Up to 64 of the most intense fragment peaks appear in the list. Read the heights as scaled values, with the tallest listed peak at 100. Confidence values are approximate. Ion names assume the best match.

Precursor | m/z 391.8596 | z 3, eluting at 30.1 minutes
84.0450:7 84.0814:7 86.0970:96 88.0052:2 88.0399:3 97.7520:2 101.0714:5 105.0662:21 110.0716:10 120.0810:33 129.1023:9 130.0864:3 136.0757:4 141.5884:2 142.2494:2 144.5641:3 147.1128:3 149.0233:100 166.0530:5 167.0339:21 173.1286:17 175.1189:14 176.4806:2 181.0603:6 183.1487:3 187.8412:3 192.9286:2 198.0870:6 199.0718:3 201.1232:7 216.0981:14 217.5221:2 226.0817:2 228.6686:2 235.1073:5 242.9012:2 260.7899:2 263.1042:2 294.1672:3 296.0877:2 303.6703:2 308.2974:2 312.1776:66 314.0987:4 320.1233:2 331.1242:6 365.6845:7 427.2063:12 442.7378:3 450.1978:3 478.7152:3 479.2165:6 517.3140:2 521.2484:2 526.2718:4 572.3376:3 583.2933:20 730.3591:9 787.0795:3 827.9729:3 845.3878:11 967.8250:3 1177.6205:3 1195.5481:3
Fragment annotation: 175.12 [y1 +R], 312.18 [y2 +H], 427.21 [y3 +D], 526.27 [y4 +V], 583.29 [y5 +G], 730.36 [y6 +F], 365.68 [y6++], 845.39 [y7 +D], 201.12 [b2 +LS], 294.17 [y2-H2O], 478.72 [y8-NH3++], 173.13 [a2], 198.09 [SQ-H2O internal], 216.10 [SQ internal], 235.11 [DF-CO internal], 263.10 [DF internal], 320.12 [DFG internal], 331.12 [SQD internal], 84.05 [Q-NH3 immonium], 86.10 [L/I immonium], 88.04 [D immonium], 101.07 [Q immonium], 110.07 [H immonium], 120.08 [F immonium]
Ranked matches:
* LSQDFGVDHR	99%
Modified residues: none
Molecular formula: C50H76N16O17
Monoisotopic mass: 1172.5574 Da
Precursor mass error: -0.4 ppm
Backbone bonds with an ion: 8 of 9
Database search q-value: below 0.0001
Order taken from the database: L1-S2

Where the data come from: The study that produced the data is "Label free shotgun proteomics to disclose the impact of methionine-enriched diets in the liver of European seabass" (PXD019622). The biological material was derived from Dicentrarchus labrax. Conditions of this sample: material: liver; time: 85 days of feeding. Protein digestion was performed with trypsin. Source instrument: Q Exactive.